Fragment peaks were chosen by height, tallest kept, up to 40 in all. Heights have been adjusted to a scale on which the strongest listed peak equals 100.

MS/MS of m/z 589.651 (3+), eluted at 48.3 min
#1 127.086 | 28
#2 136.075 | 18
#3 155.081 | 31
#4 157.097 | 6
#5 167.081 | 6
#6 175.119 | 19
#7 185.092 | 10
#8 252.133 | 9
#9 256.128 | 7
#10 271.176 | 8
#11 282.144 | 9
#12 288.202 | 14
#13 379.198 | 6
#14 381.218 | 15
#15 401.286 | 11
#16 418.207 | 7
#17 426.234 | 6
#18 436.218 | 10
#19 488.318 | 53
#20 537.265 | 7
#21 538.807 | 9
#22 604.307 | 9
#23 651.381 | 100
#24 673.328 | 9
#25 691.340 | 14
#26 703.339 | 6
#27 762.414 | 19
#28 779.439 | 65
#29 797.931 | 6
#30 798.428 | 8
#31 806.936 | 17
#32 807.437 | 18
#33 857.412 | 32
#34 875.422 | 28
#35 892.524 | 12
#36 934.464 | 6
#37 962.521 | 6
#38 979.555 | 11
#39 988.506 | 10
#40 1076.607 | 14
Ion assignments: y1 175.119 | y2 288.202 | y3 401.286 | y4 488.318 | y5 651.381 | y6 779.439 | y7 892.524 | y8 979.555 | y9 1076.607 | y9²⁺ 538.807 | y15²⁺ 806.936 | b2 155.081 | b3 252.133 | b5 436.218 | b7 604.307 | b8 691.340 | b10 875.422 | b11 988.506 | y2-NH3 271.176 | y6-NH3 762.414 | y6-H2O²⁺ 381.218 | y8-NH3 962.521 | y15-H2O²⁺ 797.931 | y15-NH3²⁺ 798.428 | b5-H2O 418.207 | b8-H2O 673.328 | b10-H2O 857.412 | a2 127.086 | int PS-CO 157.097 | int PS-H2O 167.081 | int PS 185.092 | int SPA 256.128 | int PPS 282.144 | int PPPS 379.198 | int PSIQ 426.234 | int PPSPAS 537.265 | imm Y 136.075 | y15²⁺ M+1 807.437
Candidate peptides:
#1 GPPPSPASPSIQYSILR, 0.99
Modifications: none
Formula: C80H127N21O24
Calculated mass: 1765.9363 Da
Share of listed intensity explained: 98%
Backbone bonds with an ion: 13 of 16
Source protein: Reticulon-1 (RTN1, Q16799)
Position in protein: 439-455
Taxon: Homo sapiens

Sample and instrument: Sampled organism(s): Homo sapiens. Fragmentation method: HCD.